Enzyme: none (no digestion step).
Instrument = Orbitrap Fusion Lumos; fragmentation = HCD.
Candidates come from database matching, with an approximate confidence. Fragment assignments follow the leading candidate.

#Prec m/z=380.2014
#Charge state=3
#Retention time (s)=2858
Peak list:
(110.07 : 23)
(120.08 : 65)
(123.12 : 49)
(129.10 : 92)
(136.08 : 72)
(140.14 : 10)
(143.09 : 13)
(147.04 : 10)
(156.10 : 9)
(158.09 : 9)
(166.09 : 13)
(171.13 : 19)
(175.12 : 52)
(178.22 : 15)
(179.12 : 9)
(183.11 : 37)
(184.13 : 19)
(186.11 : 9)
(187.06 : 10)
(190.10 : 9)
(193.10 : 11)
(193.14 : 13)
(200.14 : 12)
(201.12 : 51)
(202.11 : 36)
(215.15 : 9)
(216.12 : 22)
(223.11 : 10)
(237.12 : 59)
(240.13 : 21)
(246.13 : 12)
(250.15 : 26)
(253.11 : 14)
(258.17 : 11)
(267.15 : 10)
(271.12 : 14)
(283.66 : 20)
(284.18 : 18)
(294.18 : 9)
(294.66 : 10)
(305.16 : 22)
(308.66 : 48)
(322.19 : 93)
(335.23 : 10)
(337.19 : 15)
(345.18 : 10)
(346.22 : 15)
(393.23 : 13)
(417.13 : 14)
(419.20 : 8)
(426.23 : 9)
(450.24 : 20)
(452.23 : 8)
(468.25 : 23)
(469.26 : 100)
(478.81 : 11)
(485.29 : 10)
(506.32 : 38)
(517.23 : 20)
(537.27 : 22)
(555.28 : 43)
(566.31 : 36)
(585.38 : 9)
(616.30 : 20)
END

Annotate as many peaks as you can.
{"175.12": "y1", "322.19": "y2", "469.26": "y3", "566.31": "y4", "283.66": "y4++", "337.19": "y8+++", "158.09": "y1-NH3", "305.16": "y2-NH3", "452.23": "y3-NH3", "468.25": "b4-H2O", "555.28": "b5-H2O", "201.12": "a2", "345.18": "int. KES", "120.08": "imm. F"}

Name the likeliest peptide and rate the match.
EVKESPFFR
Confidence: 0.99